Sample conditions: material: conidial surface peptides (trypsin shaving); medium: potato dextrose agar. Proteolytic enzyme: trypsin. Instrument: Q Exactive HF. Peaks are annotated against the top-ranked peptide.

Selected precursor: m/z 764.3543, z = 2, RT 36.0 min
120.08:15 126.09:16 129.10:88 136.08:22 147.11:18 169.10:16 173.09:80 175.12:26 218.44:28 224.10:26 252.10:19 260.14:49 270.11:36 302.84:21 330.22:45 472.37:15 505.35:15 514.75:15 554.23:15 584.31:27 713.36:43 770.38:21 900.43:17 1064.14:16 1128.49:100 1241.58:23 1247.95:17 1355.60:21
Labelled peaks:
1128.49 → b10
173.09 → y2
713.36 → b6
270.11 → y3-NH3
584.31 → b5
1241.58 → b11
1355.60 → b12
770.38 → b7
Best candidate: RLGQEEGENDLNGP
Reliability: 0.90
Close rivals: nothing close
Modified residues: none; Elemental formula: C61H98N20O26; Theoretical neutral mass: 1526.6961 Da; Matched intensity: 41%; Backbone bonds with an ion: 6 of 13; Protein: MFS monosaccharide transporter, putative (AFUA_1G07700, Q4WJ04); Residues: 567-580; Observed mass: 1526.694 Da; Residues whose order the peaks leave open: R1-E5, E8-D10, G13-P14